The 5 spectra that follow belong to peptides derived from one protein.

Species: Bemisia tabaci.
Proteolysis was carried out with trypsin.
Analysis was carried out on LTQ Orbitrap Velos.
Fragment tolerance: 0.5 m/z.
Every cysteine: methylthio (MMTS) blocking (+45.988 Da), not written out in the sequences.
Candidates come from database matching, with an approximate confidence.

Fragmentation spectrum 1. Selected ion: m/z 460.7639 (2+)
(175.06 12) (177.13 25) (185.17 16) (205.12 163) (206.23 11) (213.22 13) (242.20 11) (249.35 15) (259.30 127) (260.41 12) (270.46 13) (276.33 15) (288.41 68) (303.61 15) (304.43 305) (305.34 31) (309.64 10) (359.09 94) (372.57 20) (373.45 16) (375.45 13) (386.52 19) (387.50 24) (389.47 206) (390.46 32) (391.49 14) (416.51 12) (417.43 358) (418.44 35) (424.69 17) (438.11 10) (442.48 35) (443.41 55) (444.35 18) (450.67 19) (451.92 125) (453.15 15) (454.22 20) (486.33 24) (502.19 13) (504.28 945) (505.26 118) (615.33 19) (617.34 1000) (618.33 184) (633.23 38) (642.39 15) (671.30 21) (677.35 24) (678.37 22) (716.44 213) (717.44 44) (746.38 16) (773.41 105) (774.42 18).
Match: FGVISELR
Estimated confidence: 99%
Peak identities:
(175.06 12) [n/a] (177.13 25) [a2] (185.17 16) [n/a] (205.12 163) [b2] (206.23 11) [n/a] (213.22 13) [n/a] (242.20 11) [n/a] (249.35 15) [n/a] (259.30 127) [n/a] (260.41 12) [n/a] (270.46 13) [n/a] (276.33 15) [n/a] (288.41 68) [y2] (303.61 15) [n/a] (304.43 305) [n/a] (305.34 31) [n/a] (309.64 10) [n/a] (359.09 94) [y6(2+)] (372.57 20) [n/a] (373.45 16) [n/a] (375.45 13) [n/a] (386.52 19) [n/a] (387.50 24) [n/a] (389.47 206) [n/a] (390.46 32) [n/a] (391.49 14) [n/a] (416.51 12) [n/a] (417.43 358) [y3 or b4] (418.44 35) [n/a] (424.69 17) [n/a] (438.11 10) [n/a] (442.48 35) [n/a] (443.41 55) [n/a] (444.35 18) [n/a] (450.67 19) [n/a] (451.92 125) [parent-18(2+)] (453.15 15) [n/a] (454.22 20) [n/a] (486.33 24) [n/a] (502.19 13) [n/a] (504.28 945) [y4] (505.26 118) [y4 13C] (615.33 19) [n/a] (617.34 1000) [y5] (618.33 184) [y5 13C] (633.23 38) [b6] (642.39 15) [n/a] (671.30 21) [n/a] (677.35 24) [n/a] (678.37 22) [n/a] (716.44 213) [y6] (717.44 44) [y6 13C] (746.38 16) [n/a] (773.41 105) [y7] (774.42 18) [y7 13C].

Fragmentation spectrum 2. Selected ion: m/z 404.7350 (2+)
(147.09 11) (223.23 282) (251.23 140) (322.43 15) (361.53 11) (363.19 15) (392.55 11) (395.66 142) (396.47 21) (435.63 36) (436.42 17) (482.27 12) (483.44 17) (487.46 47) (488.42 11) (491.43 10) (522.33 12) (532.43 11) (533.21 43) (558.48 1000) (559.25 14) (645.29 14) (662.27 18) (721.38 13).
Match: SYANLLK
Estimated confidence: 90%
Peak identities:
(147.09 11) [n/a] (223.23 282) [a2] (251.23 140) [b2] (322.43 15) [n/a] (361.53 11) [n/a] (363.19 15) [n/a] (392.55 11) [n/a] (395.66 142) [parent-18(2+)] (396.47 21) [n/a] (435.63 36) [n/a] (436.42 17) [n/a] (482.27 12) [n/a] (483.44 17) [n/a] (487.46 47) [y4] (488.42 11) [y4 13C] (491.43 10) [n/a] (522.33 12) [n/a] (532.43 11) [n/a] (533.21 43) [n/a] (558.48 1000) [y5] (559.25 14) [n/a] (645.29 14) [n/a] (662.27 18) [n/a] (721.38 13) [n/a].

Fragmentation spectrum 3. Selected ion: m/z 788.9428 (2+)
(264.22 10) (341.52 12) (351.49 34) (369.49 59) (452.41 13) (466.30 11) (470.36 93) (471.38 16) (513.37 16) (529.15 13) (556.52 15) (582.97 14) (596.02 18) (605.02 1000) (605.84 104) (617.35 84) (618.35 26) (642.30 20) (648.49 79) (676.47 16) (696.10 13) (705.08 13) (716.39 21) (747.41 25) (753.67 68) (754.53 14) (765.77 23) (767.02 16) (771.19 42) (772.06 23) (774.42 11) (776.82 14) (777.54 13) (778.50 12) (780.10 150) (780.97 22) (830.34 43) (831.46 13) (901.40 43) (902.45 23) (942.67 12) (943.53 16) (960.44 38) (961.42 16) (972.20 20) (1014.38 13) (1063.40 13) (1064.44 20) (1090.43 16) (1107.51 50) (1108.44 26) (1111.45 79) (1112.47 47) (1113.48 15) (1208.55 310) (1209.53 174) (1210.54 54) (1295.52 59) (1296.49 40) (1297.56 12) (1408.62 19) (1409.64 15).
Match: APLSPPIANVFPTPR
Estimated confidence: 99%
Peak identities:
(264.22 10) [n/a] (341.52 12) [n/a] (351.49 34) [n/a] (369.49 59) [n/a] (452.41 13) [n/a] (466.30 11) [n/a] (470.36 93) [y4] (471.38 16) [y4 13C] (513.37 16) [n/a] (529.15 13) [n/a] (556.52 15) [n/a] (582.97 14) [n/a] (596.02 18) [n/a] (605.02 1000) [y11(2+)] (605.84 104) [n/a] (617.35 84) [y5] (618.35 26) [y5 13C] (642.30 20) [n/a] (648.49 79) [n/a] (676.47 16) [n/a] (696.10 13) [n/a] (705.08 13) [n/a] (716.39 21) [y6] (747.41 25) [b8] (753.67 68) [y14(2+)] (754.53 14) [n/a] (765.77 23) [n/a] (767.02 16) [n/a] (771.19 42) [n/a] (772.06 23) [n/a] (774.42 11) [n/a] (776.82 14) [n/a] (777.54 13) [n/a] (778.50 12) [n/a] (780.10 150) [parent-18(2+)] (780.97 22) [n/a] (830.34 43) [y7] (831.46 13) [y7 13C] (901.40 43) [y8] (902.45 23) [y8 13C] (942.67 12) [n/a] (943.53 16) [n/a] (960.44 38) [b10] (961.42 16) [b10 13C] (972.20 20) [n/a] (1014.38 13) [n/a] (1063.40 13) [n/a] (1064.44 20) [n/a] (1090.43 16) [n/a] (1107.51 50) [b11] (1108.44 26) [b11 13C] (1111.45 79) [y10] (1112.47 47) [y10 13C] (1113.48 15) [n/a] (1208.55 310) [y11] (1209.53 174) [y11 13C] (1210.54 54) [n/a] (1295.52 59) [y12] (1296.49 40) [y12 13C] (1297.56 12) [n/a] (1408.62 19) [n/a] (1409.64 15) [n/a].

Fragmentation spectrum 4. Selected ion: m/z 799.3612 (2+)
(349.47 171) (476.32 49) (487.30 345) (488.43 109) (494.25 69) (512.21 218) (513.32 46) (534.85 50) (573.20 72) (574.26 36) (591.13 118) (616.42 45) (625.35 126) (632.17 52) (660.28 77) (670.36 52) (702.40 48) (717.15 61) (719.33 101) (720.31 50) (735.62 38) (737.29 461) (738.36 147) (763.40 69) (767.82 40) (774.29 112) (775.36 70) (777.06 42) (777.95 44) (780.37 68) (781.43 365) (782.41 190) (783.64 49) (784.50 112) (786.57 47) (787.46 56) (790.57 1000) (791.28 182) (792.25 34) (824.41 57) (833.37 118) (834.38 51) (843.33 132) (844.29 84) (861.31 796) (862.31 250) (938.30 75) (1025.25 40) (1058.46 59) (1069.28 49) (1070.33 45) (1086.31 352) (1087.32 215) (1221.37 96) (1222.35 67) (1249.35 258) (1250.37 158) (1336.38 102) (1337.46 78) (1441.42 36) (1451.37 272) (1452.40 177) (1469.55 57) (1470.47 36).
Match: RGQSGSSGGSPQYSDK
Estimated confidence: 99%
Peak identities:
(349.47 171) [n/a] (476.32 49) [n/a] (487.30 345) [n/a] (488.43 109) [n/a] (494.25 69) [y4-18] (512.21 218) [y4] (513.32 46) [n/a] (534.85 50) [n/a] (573.20 72) [b6] (574.26 36) [b6 13C] (591.13 118) [n/a] (616.42 45) [n/a] (625.35 126) [b13(2+)] (632.17 52) [a7] (660.28 77) [b7] (670.36 52) [n/a] (702.40 48) [n/a] (717.15 61) [b8] (719.33 101) [y6-18] (720.31 50) [n/a] (735.62 38) [n/a] (737.29 461) [y6] (738.36 147) [y6 13C] (763.40 69) [n/a] (767.82 40) [n/a] (774.29 112) [b9] (775.36 70) [b9 13C] (777.06 42) [n/a] (777.95 44) [n/a] (780.37 68) [n/a] (781.43 365) [n/a] (782.41 190) [n/a] (783.64 49) [n/a] (784.50 112) [n/a] (786.57 47) [n/a] (787.46 56) [n/a] (790.57 1000) [parent-18(2+)] (791.28 182) [parent-17(2+)] (792.25 34) [n/a] (824.41 57) [y7] (833.37 118) [a10] (834.38 51) [n/a] (843.33 132) [b10-18] (844.29 84) [n/a] (861.31 796) [b10] (862.31 250) [b10 13C] (938.30 75) [y9] (1025.25 40) [y10] (1058.46 59) [a12] (1069.28 49) [b12-17] (1070.33 45) [n/a] (1086.31 352) [b12] (1087.32 215) [b12 13C] (1221.37 96) [n/a] (1222.35 67) [n/a] (1249.35 258) [b13] (1250.37 158) [b13 13C] (1336.38 102) [b14] (1337.46 78) [b14 13C] (1441.42 36) [y15] (1451.37 272) [b15] (1452.40 177) [b15 13C] (1469.55 57) [n/a] (1470.47 36) [n/a].

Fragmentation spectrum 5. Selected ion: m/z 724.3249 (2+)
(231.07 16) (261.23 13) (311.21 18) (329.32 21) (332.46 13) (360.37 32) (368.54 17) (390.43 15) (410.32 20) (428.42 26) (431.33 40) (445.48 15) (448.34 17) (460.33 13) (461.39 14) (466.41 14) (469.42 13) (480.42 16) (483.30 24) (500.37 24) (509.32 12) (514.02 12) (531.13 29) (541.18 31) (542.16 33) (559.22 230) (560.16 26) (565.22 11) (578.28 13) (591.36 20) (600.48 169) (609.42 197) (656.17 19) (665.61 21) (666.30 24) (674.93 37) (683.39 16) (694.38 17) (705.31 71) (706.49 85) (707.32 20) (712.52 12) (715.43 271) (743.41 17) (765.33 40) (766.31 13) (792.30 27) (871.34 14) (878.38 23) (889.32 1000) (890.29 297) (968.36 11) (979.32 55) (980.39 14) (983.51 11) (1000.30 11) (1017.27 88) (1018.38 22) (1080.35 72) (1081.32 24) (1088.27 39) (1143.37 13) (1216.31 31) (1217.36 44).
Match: VMEAQPSPQCVGR
Estimated confidence: 99%
Peak identities:
(231.07 16) [n/a] (261.23 13) [n/a] (311.21 18) [n/a] (329.32 21) [n/a] (332.46 13) [n/a] (360.37 32) [n/a] (368.54 17) [n/a] (390.43 15) [n/a] (410.32 20) [n/a] (428.42 26) [n/a] (431.33 40) [b4] (445.48 15) [n/a] (448.34 17) [n/a] (460.33 13) [n/a] (461.39 14) [n/a] (466.41 14) [n/a] (469.42 13) [n/a] (480.42 16) [n/a] (483.30 24) [n/a] (500.37 24) [n/a] (509.32 12) [n/a] (514.02 12) [n/a] (531.13 29) [a5] (541.18 31) [b5-18] (542.16 33) [b5-17] (559.22 230) [b5] (560.16 26) [b5 13C] (565.22 11) [n/a] (578.28 13) [n/a] (591.36 20) [n/a] (600.48 169) [y11-18(2+)] (609.42 197) [y11(2+)] (656.17 19) [n/a] (665.61 21) [n/a] (666.30 24) [n/a] (674.93 37) [y12(2+)] (683.39 16) [n/a] (694.38 17) [n/a] (705.31 71) [y6] (706.49 85) [n/a] (707.32 20) [n/a] (712.52 12) [n/a] (715.43 271) [parent-18(2+)] (743.41 17) [n/a] (765.33 40) [n/a] (766.31 13) [n/a] (792.30 27) [y7] (871.34 14) [n/a] (878.38 23) [n/a] (889.32 1000) [y8] (890.29 297) [y8 13C] (968.36 11) [n/a] (979.32 55) [n/a] (980.39 14) [n/a] (983.51 11) [n/a] (1000.30 11) [n/a] (1017.27 88) [y9] (1018.38 22) [y9 13C] (1080.35 72) [n/a] (1081.32 24) [n/a] (1088.27 39) [y10] (1143.37 13) [n/a] (1216.31 31) [b11] (1217.36 44) [y11].

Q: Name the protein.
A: Ras GTPase-activating protein-binding protein 2 (BEMITA_LOCUS6623, A0A9P0AAT7).

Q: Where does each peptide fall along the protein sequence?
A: VMEAQPSPQCVGR (2-14), SYANLLK (315-321), APLSPPIANVFPTPR (341-355), RGQSGSSGGSPQYSDK (427-442), FGVISELR (466-473).

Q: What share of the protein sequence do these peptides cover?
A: Of the 623 residues in the protein, the peptides cover 59, or 9%.